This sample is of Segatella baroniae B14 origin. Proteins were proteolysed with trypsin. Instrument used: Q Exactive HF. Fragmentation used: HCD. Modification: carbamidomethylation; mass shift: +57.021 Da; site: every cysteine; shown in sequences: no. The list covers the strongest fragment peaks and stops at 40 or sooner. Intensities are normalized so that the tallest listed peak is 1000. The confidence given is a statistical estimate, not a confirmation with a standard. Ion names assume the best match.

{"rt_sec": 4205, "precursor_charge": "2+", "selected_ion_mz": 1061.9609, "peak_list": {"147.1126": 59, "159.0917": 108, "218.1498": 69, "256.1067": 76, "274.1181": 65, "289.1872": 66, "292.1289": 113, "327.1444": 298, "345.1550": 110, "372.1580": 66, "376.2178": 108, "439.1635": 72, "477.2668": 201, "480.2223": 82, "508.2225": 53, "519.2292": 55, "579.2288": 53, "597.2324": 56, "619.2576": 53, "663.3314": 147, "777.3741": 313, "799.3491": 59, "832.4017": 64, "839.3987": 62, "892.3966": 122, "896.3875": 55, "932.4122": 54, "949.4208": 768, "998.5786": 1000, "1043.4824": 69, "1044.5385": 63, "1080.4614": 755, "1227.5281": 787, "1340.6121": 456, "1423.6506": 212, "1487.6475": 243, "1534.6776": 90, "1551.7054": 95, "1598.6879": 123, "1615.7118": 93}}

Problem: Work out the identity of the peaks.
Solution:
147.11  y1 +K
218.15  y2 +A
289.19  y3 +A
376.22  y4 +S
477.27  y5 +T
663.33  y7 +GE
777.37  y8 +N
892.40  y9 +D
949.42  y10 +G
1080.46  y11 +M
1227.53  y12 +F
1340.61  y13 +L
1487.65  y14 +M(ox)
1615.71  y15 +Q
274.12  b2 +WS
345.16  b3 +A
508.22  b4 +Y
896.39  b7 +QM(ox)L
1423.65  y14-64
1551.71  y15-64
1598.69  y15-17
799.35  y15-18^2
256.11  b2-18
327.14  b3-18
619.26  b5-17
832.40  b7-64
480.22  a4
292.13  internal-YQ
439.16  internal-YQM(ox)
159.09  imm. W

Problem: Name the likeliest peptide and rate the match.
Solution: WSAYQM(ox)LFMGDNGETSAAK (99%)

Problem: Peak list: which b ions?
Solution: b2, b3, b4 and b7.

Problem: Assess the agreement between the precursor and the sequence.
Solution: The mass error is -3.0 ppm, as the calculated m/z is 1061.9641.